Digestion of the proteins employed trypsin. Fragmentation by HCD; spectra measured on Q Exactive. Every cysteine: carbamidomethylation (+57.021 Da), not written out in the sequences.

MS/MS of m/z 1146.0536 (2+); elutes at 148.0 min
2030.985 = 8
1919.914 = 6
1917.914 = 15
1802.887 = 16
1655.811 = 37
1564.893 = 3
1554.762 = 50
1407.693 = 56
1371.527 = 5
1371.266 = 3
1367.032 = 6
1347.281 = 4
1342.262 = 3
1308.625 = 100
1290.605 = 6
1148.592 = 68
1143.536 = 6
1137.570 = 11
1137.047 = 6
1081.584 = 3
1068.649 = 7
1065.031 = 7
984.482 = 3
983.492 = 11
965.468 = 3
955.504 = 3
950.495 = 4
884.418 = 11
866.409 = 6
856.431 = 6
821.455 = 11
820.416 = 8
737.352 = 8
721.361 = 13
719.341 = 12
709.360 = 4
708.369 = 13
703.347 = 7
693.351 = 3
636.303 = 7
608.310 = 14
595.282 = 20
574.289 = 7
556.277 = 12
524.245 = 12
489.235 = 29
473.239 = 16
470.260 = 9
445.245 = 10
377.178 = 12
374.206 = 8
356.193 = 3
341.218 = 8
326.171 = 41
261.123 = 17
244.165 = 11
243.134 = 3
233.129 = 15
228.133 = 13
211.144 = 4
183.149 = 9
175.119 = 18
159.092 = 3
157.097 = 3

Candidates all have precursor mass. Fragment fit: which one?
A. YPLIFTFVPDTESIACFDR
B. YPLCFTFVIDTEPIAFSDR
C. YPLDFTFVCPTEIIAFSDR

(C)
Compare the matched b and y ions: 5 for A, 9 for B and 22 for C.

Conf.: firm, 99%
Peak identities: {"175.119": "y1", "183.149": "PL-CO internal", "211.144": "PL internal", "233.129": "a2", "243.134": "EI internal", "261.123": "b2", "326.171": "PLD internal", "356.193": "b3-H2O", "374.206": "b3", "377.178": "y3", "473.239": "PLDF internal", "489.235": "b4", "524.245": "y4", "574.289": "PLDFT internal", "595.282": "y5", "608.310": "a5", "636.303": "b5", "708.369": "y6", "709.360": "a6", "719.341": "b6-H2O", "721.361": "PLDFTF internal", "737.352": "b6", "821.455": "y7", "866.409": "b7-H2O", "884.418": "b7", "950.495": "y8", "965.468": "b8-H2O", "983.492": "b8", "1137.047": "prec-H2O^2", "1148.592": "y10", "1290.605": "y11-H2O", "1308.625": "y11", "1407.693": "y12", "1554.762": "y13", "1655.811": "y14", "1802.887": "y15", "1917.914": "y16", "2030.985": "y17"}